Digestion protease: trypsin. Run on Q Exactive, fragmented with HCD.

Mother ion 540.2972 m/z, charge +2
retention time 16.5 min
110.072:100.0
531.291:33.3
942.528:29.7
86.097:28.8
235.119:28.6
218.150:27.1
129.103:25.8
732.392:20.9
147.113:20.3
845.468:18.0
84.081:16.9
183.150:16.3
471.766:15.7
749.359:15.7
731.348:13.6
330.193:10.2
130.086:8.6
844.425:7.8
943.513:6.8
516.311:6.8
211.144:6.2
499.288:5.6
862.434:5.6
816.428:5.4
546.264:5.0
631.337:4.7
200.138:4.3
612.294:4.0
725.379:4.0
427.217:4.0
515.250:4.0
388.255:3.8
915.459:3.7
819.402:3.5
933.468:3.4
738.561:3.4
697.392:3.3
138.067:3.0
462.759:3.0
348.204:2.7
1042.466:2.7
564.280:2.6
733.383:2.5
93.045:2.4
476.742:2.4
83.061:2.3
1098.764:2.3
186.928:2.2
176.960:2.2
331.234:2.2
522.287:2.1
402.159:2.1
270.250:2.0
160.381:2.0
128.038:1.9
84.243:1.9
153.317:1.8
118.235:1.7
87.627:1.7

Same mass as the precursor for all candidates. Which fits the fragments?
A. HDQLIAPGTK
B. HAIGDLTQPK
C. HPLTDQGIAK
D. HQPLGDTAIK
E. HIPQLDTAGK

Result: C, HPLTDQGIAK.

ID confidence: near certain
Fragment annotation:
  84.081 immonium K-NH3
  86.097 immonium L/I
  110.072 immonium H
  129.103 y1-H2O
  130.086 y1-NH3
  147.113 y1
  183.150 int. PL-CO
  200.138 y2-H2O
  211.144 int. PL
  218.150 y2
  235.119 b2
  330.193 b3-H2O
  331.234 y3
  348.204 b3
  388.255 y4
  402.159 int. TDQG
  427.217 int. PLTD
  462.759 y9-H2O++
  471.766 y9++
  499.288 y5-NH3
  516.311 y5
  531.291 precursor-H2O++
  546.264 b5-H2O
  564.280 b5
  631.337 y6
  731.348 b7-H2O
  732.392 y7
  749.359 b7
  844.425 b8-H2O
  845.468 y8
  862.434 b8
  915.459 b9-H2O
  933.468 b9
  942.528 y9